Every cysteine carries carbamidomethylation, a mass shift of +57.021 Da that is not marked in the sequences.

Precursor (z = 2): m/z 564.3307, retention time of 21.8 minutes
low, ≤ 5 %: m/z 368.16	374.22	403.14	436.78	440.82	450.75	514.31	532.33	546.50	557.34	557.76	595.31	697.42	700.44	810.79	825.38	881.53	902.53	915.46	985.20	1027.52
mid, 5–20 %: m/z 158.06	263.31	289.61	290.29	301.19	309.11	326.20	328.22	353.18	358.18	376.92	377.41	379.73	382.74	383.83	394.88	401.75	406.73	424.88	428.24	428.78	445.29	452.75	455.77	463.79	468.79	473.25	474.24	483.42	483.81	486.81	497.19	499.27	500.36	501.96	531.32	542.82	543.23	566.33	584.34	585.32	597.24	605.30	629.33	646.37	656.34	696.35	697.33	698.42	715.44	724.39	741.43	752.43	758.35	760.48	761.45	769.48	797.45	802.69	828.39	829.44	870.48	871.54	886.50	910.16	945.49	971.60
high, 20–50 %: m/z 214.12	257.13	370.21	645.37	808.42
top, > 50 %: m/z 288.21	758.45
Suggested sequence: [Carbamyl]-NVLINKDIR
Estimated probability: 0.75
Observed mass: 1126.647 Da
Peak labels: y2 +IR at 288.21, y4 +KD at 531.32, y5 +N at 645.37, y6 +I at 758.45, y6++ at 379.73, y7 +L at 871.54, b1 +[Carbamyl]-N at 158.06, b2 +V at 257.13, b3 +L at 370.21, y4-NH3 at 514.31, y6-NH3 at 741.43, b3-NH3 at 353.18

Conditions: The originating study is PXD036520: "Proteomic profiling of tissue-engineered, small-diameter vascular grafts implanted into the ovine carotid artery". The sample was taken from Ovis aries. Proteomic profiling of biodegradable small-diameter tissue-engineered vascular grafts explanted from the sheep carotid artery after long-term implantation, to find molecular signatures of graft remodelling or failure. Grafts are compared with intact contralateral carotid arteries from the same animals. The peptides result from digestion with trypsin. Spectrometer: timsTOF Pro.